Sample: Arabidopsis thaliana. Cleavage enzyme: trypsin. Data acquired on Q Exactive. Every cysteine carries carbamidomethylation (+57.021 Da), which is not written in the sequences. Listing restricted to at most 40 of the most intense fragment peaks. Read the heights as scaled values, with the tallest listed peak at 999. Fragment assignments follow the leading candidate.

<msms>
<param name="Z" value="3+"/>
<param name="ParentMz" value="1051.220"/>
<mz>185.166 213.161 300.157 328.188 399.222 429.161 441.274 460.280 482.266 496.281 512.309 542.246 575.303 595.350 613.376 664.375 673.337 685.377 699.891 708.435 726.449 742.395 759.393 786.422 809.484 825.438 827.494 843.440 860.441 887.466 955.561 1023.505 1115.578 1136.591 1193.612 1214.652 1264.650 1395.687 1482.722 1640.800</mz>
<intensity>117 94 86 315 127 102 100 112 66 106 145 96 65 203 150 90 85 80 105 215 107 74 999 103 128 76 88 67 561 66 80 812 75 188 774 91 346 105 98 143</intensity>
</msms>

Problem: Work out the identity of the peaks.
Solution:
185.166: a2
213.161: b2
300.157: int DLA
328.188: b3
429.161: int PSDE
441.274: b4
460.280: y4
512.309: b5
542.246: int PSDEL
575.303: y5
595.350: b6-H2O
708.435: b7-H2O
726.449: b7
759.393: y7
809.484: b8-H2O
827.494: b8
860.441: y8
955.561: b10
1023.505: y9
1115.578: b11
1136.591: y10
1193.612: y11
1214.652: b12
1264.650: y12
1395.687: y13
1482.722: y14
1640.800: y16

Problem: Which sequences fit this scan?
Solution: IVDLATLTGACVIALGTSMAGIYTPSDELAK - secure, 99%

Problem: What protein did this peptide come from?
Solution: Leucine aminopeptidase 1 (LAP1, P30184), residues 395 to 425; it is shared, with other genes numbering 3.

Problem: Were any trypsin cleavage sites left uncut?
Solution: Missed sites: 0.

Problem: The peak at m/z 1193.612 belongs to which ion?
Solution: The peak at m/z 1193.612 is assigned to y11, which represents the last 11 residues (GIYTPSDELAK), charge 1+.